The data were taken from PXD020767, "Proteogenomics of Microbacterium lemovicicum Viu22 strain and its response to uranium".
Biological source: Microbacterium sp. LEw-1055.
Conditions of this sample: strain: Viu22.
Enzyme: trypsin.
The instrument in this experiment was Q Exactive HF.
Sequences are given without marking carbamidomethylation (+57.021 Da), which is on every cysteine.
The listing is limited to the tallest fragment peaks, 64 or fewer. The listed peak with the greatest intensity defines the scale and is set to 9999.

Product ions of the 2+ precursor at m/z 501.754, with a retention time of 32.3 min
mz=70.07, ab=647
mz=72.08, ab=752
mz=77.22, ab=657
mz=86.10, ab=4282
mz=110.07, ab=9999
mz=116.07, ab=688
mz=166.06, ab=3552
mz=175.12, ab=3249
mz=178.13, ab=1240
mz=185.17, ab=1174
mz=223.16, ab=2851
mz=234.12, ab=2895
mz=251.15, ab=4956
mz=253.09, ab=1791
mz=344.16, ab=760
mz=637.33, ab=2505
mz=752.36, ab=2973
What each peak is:
y1	175.12
y5	637.33
y6	752.36
b2	251.15
y3-NH3	344.16
a2	223.16
internal HD	253.09
imm(L/I)	86.10
imm(H)	110.07
Likeliest peptide: LHDYLGER
Certainty: 90%
Mods: none | Theoretical neutral mass: 1001.4930 Da | Explained intensity: 74% | Bonds covered: 3 of 7 | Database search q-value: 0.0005 | Order not shown by the fragments: L1-H2, Y4-E7